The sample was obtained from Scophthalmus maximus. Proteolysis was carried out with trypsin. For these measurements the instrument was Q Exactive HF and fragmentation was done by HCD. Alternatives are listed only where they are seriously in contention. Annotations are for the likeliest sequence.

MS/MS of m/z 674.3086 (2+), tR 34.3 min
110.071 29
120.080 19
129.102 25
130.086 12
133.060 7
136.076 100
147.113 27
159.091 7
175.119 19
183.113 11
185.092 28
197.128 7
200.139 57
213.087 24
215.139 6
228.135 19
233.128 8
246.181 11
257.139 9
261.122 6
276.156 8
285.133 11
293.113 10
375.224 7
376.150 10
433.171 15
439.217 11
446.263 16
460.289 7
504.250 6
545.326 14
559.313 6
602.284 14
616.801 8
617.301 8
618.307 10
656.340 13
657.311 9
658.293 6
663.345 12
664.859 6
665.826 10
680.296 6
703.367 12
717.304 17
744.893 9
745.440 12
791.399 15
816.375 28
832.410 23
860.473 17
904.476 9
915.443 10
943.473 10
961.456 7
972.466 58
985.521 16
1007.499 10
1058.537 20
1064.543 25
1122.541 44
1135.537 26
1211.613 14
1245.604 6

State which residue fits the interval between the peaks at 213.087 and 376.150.
gap=163.063; residue=tyrosine (Y); residue mass=163.063

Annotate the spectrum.
147.113 y1
276.156 y2
439.217 y3
602.284 y4
717.304 y5
816.375 y6
915.443 y7
972.466 y8
1135.537 y9
616.801 y10^2+
213.087 b2
376.150 b3
433.171 b4
129.102 y1-18
130.086 y1-17
185.092 a2
136.076 Y immonium
617.301 y10^2+ 13C

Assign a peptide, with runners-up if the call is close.
DPYGVVDYYEK
Reliability: very high

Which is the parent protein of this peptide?
RNA-binding protein 14 (F2P81_002180, A0A6A4TSG3), residues 635 to 645 (not unique: other genes encoding it, 2).

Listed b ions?
b2, b3 and b4.

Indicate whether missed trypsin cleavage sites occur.
No, none.